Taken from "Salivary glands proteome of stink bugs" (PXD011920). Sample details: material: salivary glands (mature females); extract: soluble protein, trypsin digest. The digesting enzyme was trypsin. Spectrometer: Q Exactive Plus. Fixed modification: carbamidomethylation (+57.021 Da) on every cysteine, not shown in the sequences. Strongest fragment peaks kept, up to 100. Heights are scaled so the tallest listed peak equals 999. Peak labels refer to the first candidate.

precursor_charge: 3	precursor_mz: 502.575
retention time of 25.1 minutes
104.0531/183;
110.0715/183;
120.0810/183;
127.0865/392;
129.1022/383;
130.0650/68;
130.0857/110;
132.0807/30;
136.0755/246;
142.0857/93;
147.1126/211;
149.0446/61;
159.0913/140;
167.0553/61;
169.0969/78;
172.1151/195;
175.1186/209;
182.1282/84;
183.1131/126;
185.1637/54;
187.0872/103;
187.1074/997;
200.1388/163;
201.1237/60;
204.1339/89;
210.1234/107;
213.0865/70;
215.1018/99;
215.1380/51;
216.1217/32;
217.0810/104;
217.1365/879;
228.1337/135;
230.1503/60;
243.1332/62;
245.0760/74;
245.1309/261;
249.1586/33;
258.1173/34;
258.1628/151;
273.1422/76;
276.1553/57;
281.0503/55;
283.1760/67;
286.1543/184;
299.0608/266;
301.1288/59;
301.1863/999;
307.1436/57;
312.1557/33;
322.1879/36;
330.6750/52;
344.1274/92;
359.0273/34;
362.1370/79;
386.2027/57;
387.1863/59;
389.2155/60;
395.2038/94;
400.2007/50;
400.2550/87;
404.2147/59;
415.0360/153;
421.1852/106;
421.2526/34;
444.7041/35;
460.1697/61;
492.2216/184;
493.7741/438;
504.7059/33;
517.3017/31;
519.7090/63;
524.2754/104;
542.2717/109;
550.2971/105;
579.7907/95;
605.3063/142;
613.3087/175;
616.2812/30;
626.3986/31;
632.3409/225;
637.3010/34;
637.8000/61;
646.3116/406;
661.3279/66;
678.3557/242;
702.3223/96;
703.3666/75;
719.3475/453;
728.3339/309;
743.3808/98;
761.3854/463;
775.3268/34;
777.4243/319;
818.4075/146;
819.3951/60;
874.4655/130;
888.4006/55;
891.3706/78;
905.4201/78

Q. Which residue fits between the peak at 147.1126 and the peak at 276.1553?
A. The observed gap, 129.0427, agrees with the residue mass of glutamate (E), 129.0426.

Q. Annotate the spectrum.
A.
y1 +K: 147.11
y2 +E: 276.16
y3 +Q: 404.21
y4 +I: 517.30
y5 +W: 703.37
y6 +D: 818.41
y8++ +TK: 524.28
y10++ +DE: 646.31
b2 +DV: 215.10
y1-H2O: 129.10
y1-NH3: 130.09
y3-H2O: 386.20
y3-NH3: 387.19
y9-H2O++: 579.79
y10-H2O++: 637.30
y10-NH3++: 637.80
a2: 187.11
imm W: 159.09

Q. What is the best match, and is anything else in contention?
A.
- DVDETKDWIQEK [99%]
Likely interfering peptide: VWNLANCK, charge 2, m/z 502.75; its peaks: b2 286.15, y2 307.14, b3 400.20, y3 421.19, y4 492.22, y5 605.31, y6 719.35